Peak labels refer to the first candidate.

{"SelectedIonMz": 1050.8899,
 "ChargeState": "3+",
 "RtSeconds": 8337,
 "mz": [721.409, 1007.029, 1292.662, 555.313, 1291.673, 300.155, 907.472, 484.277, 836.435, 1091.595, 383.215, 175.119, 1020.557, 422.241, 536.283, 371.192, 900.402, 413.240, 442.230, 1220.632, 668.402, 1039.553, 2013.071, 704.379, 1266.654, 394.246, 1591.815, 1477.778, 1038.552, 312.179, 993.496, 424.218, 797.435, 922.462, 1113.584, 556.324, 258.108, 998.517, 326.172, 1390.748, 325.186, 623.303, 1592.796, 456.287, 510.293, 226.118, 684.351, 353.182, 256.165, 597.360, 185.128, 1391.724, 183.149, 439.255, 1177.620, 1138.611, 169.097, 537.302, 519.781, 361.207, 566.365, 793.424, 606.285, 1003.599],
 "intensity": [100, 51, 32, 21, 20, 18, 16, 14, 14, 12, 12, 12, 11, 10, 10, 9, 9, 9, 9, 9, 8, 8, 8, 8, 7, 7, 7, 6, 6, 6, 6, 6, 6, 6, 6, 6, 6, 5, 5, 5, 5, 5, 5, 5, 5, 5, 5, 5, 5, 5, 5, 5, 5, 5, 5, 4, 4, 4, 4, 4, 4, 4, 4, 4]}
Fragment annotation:
- 175.119: y1
- 185.128: internal-LA
- 226.118: internal-PQ
- 256.165: internal-LAA
- 258.108: internal-EQ
- 300.155: b3
- 312.179: y2
- 325.186: internal-PIN
- 353.182: internal-LEQ-H2O
- 361.207: y6++
- 371.192: internal-LEQ
- 383.215: y3
- 413.240: b4
- 422.241: internal-PGGPI
- 442.230: internal-ALEQ
- 484.277: b5
- 536.283: internal-PGGPIN
- 537.302: b6-H2O
- 555.313: b6
- 668.402: b7
- 704.379: y6-NH3
- 721.409: y6
- 797.435: b8
- 836.435: y7
- 907.472: y8
- 998.517: y20-NH3++
- 1007.029: y20++
- 1020.557: y9
- 1039.553: b11
- 1091.595: y10
- 1113.584: y23++
- 1138.611: b12
- 1177.620: y24++
- 1220.632: y11
- 1291.673: y12
- 1390.748: y13
- 1477.778: y14
- 1591.815: y15
- 2013.071: y20
Sequence: ADLLAALEQGGVPGGPINSVAEALADPQIAHR
How sure: 0.99
Modifications: none
Monoisotopic mass: 3149.6469 Da
Error: +0.3 ppm
Matched intensity: 75%
Bonds covered: 22 of 31
Organism: Ruegeria pomeroyi
Order not shown by the fragments: A1-L3, P13-I17, P27-I29

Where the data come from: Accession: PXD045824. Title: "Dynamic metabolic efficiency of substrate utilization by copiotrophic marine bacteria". Species listed for the study: Alteromonas macleodii and Ruegeria pomeroyi DSS-3. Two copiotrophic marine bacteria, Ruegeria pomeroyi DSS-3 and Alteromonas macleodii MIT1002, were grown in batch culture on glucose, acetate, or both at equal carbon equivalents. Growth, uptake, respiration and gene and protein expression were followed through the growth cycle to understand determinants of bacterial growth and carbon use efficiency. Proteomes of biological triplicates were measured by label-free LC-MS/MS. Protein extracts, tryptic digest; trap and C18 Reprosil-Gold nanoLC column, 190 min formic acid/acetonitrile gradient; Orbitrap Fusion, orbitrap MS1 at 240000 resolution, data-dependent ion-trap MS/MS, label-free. Sample details: strain: DSS-3; material: cells; medium: glucose + acetate. Enzyme used for proteolysis: trypsin. Analysis was carried out on Orbitrap Fusion.